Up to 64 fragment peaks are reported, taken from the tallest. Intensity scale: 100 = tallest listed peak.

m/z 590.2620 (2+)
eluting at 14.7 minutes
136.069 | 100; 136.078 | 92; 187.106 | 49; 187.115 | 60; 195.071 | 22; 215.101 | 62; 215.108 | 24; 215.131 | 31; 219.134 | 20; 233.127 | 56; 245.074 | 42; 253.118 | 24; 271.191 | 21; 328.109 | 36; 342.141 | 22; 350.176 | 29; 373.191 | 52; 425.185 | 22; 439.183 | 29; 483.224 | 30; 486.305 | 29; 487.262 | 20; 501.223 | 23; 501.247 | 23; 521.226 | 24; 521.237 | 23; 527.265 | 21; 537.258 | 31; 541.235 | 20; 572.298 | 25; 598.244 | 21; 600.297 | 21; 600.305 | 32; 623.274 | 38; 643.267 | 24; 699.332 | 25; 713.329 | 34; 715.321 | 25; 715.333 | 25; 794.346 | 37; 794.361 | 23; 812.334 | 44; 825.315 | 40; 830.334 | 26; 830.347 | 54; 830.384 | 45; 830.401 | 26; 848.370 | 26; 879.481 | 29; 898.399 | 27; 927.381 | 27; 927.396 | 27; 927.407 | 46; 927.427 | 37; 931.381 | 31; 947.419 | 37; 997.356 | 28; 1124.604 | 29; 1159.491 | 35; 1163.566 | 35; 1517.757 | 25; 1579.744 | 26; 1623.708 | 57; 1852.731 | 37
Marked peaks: y2 (253.118); y3 (350.176); b2 (215.101); b5 (501.223); b6 (600.297); b7 (715.321); b8 (830.347); b9 (927.407); y9-18 (947.419); b5-18 (483.224); b8-18 (812.334); a2 (187.106); a6 (572.298); int. DDP (328.109); imm Y (136.078)
Rank 1: DVGQTVDDPYA
Confidence: 99%
Modifications: none | Calculated monoisotopic mass: 1178.5091 Da | Bond coverage: 6 of 10 | Measured neutral mass: 1178.509 Da

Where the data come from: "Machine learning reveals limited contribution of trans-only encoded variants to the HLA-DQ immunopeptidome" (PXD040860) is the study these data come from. The analysed material came from Homo sapiens. The sample: run type: fraction series; strain: IHW09060; material: HLA-homozygous B lymphoblastoid cells; medium: RPMI with 15% fetal bovine serum and sodium pyruvate; extract: HLA-DQ-bound peptides (SPVL3 antibody affinity eluate); fraction: RP-HPLC fraction 18. The analysis was done without digesting the sample with a protease. Instrument = TripleTOF 5600.